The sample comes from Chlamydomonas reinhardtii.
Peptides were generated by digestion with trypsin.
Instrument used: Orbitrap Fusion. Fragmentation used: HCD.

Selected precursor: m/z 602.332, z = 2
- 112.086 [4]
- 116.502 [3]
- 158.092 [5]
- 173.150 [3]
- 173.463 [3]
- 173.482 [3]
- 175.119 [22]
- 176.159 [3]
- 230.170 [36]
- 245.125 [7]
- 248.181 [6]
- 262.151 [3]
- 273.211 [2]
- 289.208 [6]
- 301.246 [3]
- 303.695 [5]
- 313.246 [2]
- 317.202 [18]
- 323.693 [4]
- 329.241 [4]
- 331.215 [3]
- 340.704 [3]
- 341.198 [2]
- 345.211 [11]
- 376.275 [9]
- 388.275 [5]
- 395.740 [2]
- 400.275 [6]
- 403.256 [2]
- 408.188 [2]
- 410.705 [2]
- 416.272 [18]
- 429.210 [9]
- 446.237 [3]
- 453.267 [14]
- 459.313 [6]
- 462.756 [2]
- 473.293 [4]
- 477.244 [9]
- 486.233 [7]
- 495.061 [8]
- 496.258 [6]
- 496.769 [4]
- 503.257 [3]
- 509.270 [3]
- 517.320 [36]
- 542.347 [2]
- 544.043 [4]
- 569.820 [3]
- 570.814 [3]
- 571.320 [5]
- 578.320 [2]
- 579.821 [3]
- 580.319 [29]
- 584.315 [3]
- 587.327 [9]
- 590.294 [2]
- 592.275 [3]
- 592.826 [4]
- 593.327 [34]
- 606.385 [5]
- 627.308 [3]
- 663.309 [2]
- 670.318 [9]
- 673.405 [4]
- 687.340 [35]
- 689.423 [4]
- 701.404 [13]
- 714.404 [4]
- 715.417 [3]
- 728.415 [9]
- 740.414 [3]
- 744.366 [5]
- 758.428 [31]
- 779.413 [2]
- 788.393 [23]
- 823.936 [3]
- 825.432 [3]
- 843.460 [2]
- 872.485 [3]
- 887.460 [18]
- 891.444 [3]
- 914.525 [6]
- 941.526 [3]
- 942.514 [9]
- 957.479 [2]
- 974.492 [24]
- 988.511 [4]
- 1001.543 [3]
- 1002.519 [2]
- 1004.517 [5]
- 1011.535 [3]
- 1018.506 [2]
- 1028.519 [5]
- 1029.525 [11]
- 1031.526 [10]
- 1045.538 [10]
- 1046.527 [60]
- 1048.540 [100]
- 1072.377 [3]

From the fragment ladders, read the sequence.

The neutral mass of the precursor (m/z 602.332, 2+) is 1202.649 Da.

y series, read from the C-terminus, beginning at water plus a proton (19.018):
y1 175.119: +156.101 = R
y2 262.151: +87.032 = S
y4 446.237: +184.086 = a gap (could be P + S, in either order)
y5 503.257: +57.020 = G
y6 590.294: +87.037 = S
y7 687.340: +97.046 = P
y8 788.393: +101.053 = T
y9 887.460: +99.067 = V
From: last y ion; to: whole peptide (MH+); difference: 316.20 = S with the terminal +229.16

With a proton (1.007) as the starting point, the b ladder from the N-terminus reads:
b1 317.202: +316.195 = S with the terminal +229.16
b2 416.272: +99.070 = V
b3 517.320: +101.048 = T
b5 701.404: +184.084 = a gap (could be P + S, in either order)
b6 758.428: +57.024 = G
b8 942.514: +184.086 = a gap (could be P + S, in either order)
From the final b ion to the full peptide (MH+, water subtracted): 243.13 = a gap (could be R + S, in either order)

Putting the steps together: (tmt)-SVTPSG[184.086]SR. This is not a full sequence.

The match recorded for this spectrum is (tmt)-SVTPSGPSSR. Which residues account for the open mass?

184.086 Da is PS, whose residues add up to 184.085.
Total: 1202.646 Da calculated, 1202.649 Da from the precursor.

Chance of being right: 0.99
Annotation: 175.119: y1+ | 262.151: y2+ | 446.237: y4+ | 503.257: y5+ | 590.294: y6+ | 687.340: y7+ | 788.393: y8+ | 887.460: y9+ | 317.202: b1+ | 416.272: b2+ | 517.320: b3+ | 701.404: b5+ | 758.428: b6+ | 942.514: b8+ | 158.092: y1-NH3+ | 245.125: y2-NH3+ | 429.210: y4-NH3+ | 486.233: y5-NH3+ | 670.318: y7-NH3+ | 740.414: b6-H2O+ | 1011.535: b9-H2O+ | 289.208: a1+ | 388.275: a2+ | 673.405: a5+ | 593.327: parent-H2O++ | 112.086: Imm-R-NH3 | 230.170: tag ion